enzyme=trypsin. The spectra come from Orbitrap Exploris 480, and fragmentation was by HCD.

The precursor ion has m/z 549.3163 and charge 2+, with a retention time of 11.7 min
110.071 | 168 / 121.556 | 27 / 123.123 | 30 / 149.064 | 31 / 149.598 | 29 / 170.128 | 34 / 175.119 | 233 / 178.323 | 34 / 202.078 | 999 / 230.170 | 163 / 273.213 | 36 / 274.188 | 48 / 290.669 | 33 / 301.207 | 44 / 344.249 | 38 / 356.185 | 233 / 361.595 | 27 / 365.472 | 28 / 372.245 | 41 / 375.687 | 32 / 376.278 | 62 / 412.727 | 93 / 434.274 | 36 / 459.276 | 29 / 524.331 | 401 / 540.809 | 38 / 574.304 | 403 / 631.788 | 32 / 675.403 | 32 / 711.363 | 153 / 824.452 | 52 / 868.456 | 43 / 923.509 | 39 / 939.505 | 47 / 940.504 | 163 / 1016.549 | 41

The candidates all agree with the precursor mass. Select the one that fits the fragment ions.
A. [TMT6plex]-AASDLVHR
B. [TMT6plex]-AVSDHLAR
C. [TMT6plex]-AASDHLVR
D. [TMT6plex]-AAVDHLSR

(C)
Tally of matched b and y ions: 7 for A, 3 for B, 12 for C and 4 for D.

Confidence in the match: very high
Interpreted peaks:
110.071,immonium H
175.119,y1
230.170,cleaved tag
273.213,a1
274.188,y2
301.207,b1
344.249,a2
356.185,b5²⁺
372.245,b2
412.727,b6²⁺
459.276,b3
524.331,y4
540.809,precursor-NH3²⁺
574.304,b4
711.363,b5
824.452,b6
923.509,b7